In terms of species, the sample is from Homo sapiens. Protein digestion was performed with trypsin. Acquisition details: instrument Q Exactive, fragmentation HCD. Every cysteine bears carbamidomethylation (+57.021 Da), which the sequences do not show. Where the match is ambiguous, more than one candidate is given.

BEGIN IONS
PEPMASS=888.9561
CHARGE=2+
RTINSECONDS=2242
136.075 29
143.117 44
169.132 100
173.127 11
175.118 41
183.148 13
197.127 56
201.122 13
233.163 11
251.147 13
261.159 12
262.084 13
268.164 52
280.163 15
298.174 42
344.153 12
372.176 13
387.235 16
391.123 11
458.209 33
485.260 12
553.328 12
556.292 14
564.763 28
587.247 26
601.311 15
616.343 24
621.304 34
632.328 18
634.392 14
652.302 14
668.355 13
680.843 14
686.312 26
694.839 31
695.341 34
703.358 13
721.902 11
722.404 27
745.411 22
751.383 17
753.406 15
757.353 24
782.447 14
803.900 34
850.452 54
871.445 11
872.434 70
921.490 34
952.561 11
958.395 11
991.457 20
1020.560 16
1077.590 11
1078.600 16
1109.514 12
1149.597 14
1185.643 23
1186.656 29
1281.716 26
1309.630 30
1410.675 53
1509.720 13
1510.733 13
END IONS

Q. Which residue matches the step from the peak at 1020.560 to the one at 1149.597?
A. That is a gap of 129.037, so it matches glutamate (E) (residue mass 129.043).

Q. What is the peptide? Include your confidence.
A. GLPVTCEVAPHHLFLS (prob. 0.99)

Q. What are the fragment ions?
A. a2 143.117 | y2-H2O 201.122 | b3 268.164 | int(PVT-H2O) 280.163 | int(PVT) 298.174 | int(PHH) 372.176 | int(PHHL) 485.260 | int(PVTCE) 587.247 | y5 616.343 | int(PHHLF) 632.328 | int(PVTCEV) 686.312 | int(PHHLFL) 745.411 | y6 753.406 | b7 757.353 | y14(2+) 803.900 | y7 850.452 | y8 921.490 | y9 1020.560 | y10 1149.597 | y11 1309.630 | y12 1410.675

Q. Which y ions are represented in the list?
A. y5, y6, y7, y8, y9, y10, y11, y12 and y14.

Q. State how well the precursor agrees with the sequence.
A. Calculated m/z: 888.9587; error: -2.9 ppm.

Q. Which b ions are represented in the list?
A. b3 and b7.

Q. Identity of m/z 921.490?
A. You are looking at y8 at m/z 921.490, which corresponds to the last 8 residues (APHHLFLS), charge 1+.